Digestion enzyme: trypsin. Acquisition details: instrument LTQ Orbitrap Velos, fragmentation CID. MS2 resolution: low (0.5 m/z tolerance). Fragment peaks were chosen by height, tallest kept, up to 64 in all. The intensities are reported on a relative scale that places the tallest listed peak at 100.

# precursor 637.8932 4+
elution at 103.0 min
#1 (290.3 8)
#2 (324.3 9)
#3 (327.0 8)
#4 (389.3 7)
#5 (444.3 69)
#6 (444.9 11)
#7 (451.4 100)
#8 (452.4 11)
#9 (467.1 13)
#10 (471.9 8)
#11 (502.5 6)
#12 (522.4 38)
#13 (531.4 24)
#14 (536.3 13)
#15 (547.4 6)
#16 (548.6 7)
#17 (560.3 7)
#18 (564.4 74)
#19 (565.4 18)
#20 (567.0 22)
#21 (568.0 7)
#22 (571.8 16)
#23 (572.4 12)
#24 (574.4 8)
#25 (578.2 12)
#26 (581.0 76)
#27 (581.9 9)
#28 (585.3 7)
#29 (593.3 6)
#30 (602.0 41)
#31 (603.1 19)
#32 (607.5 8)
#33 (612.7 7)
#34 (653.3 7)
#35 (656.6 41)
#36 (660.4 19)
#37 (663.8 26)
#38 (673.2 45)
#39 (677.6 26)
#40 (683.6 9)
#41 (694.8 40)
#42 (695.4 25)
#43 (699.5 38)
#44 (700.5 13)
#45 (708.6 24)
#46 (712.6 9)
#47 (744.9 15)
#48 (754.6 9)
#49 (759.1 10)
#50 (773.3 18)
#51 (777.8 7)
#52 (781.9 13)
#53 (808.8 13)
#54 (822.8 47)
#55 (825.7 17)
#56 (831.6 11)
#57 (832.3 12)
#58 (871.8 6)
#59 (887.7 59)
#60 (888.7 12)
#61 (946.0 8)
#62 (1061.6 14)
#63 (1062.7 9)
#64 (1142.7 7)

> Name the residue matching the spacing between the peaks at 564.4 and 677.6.
It works out to 113.2, which fits leucine or isoleucine (L/I) (residue mass 113.1).

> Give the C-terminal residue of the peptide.
K, that is, lysine.

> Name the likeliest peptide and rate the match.
  (+304.21)-ELLDGTQVLAAFVPLLLK(+304.21) - 99%

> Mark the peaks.
- y(1), 451.4
- y(2), 564.4
- y(3), 677.6
- y(5), 887.7
- y(5) 2+, 444.3
- y(10) 2+, 694.8
- y(11) 2+, 744.9
- y(12) 2+, 808.8
- b(3), 660.4
- b(7), 1061.6
- b(8) 2+, 581.0
- b(10) 2+, 673.2
- b(11) 2+, 708.6
- b(12) 2+, 781.9
- b(13) 2+, 831.6
- b(8)-H2O, 1142.7
- b(11)-H2O 2+, 699.5
- b(13)-H2O 2+, 822.8
- y(1) M+1, 452.4
- y(2) M+1, 565.4
- y(5) M+1, 888.7
- b(7) M+1, 1062.7

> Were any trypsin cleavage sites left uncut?
No missed cleavages.